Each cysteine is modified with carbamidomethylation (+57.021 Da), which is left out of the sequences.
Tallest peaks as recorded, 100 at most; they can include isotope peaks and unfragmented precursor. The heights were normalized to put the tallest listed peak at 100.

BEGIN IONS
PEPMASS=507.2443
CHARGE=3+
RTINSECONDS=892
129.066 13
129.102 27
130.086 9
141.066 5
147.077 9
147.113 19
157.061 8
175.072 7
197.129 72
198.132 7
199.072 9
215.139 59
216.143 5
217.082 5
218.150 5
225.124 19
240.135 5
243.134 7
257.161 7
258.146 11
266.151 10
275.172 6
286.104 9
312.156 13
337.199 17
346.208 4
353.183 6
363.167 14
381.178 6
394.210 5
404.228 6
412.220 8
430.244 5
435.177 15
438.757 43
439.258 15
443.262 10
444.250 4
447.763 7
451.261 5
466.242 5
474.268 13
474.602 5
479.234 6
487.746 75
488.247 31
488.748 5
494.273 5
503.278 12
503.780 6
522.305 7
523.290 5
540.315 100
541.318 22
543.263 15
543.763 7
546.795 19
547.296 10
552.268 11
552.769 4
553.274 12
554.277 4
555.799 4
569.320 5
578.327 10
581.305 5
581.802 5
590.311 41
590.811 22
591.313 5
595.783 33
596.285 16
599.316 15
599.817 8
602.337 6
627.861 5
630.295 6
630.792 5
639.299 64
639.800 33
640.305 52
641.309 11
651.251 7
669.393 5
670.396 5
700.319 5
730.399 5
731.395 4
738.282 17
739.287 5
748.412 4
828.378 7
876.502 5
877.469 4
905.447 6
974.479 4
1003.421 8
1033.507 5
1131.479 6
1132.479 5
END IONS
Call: ELSSEPRT(ph)PPAQK
Reliability: almost certain, 99%
Chemical formula: C61H103N18O25P
Calculated mass: 1518.7079 Da
Mass error: +2.1 ppm
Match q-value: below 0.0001
Protein: Microtubule-associated protein 1A (Map1a, Q9QYR6)
Position in protein: 497-509
Taxon: Mus musculus
Order not shown by the fragments: E1-L2, P6-T8
Fragment annotation: 129.102 -> y1-H2O | 130.086 -> y1-NH3 | 147.077 -> SS-CO internal | 147.113 -> y1 | 157.061 -> SS-H2O internal | 175.072 -> SS internal | 199.072 -> SE-H2O internal | 215.139 -> a2 | 216.143 -> a2 M+1 | 217.082 -> SE internal | 225.124 -> b2-H2O | 243.134 -> b2 | 257.161 -> y2-H2O | 258.146 -> y2-NH3 | 266.151 -> PPA internal | 275.172 -> y2 | 312.156 -> b3-H2O | 346.208 -> y3 | 394.210 -> PPAQ internal | 435.177 -> PRT(ph) internal | 438.757 -> y8-H3PO4++ | 439.258 -> y8-H3PO4++ M+1 | 443.262 -> y4 | 479.234 -> y8-NH3++ | 487.746 -> y8++ | 488.247 -> y8++ M+1 | 488.748 -> y8++ M+2 | 503.278 -> y9-H3PO4++ | 503.780 -> y9-H3PO4++ M+1 | 523.290 -> y5-NH3 | 540.315 -> y5 | 541.318 -> y5 M+1 | 543.263 -> y9-H2O++ | 543.763 -> y9-H2O++ M+1 | 546.795 -> y10-H3PO4++ | 547.296 -> y10-H3PO4++ M+1 | 552.268 -> y9++ | 552.769 -> y9++ M+1 | 590.311 -> y11-H3PO4++ | 590.811 -> y11-H3PO4++ M+1 | 591.313 -> y11-H3PO4++ M+2 | 595.783 -> y10++ | 596.285 -> y10++ M+1 | 630.295 -> y11-H2O++ | 630.792 -> y11-H2O++ M+1 | 639.299 -> y11++ | 639.800 -> y11++ M+1 | 640.305 -> y11++ M+2 | 700.319 -> PRT(ph)PPA internal | 876.502 -> y8-H3PO4 | 974.479 -> y8

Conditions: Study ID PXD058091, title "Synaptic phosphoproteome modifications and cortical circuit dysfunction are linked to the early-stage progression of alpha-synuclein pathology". Organism: Mus musculus. Sample details: strain: C57; material: sensorimotor cortex homogenate; treatment: monomeric alpha-synuclein (control); time: 3 months post-injection; extract: phosphopeptide enrichment (PolyMAC). The digest was prepared with trypsin. The spectra come from Orbitrap Fusion Lumos, and fragmentation was by HCD.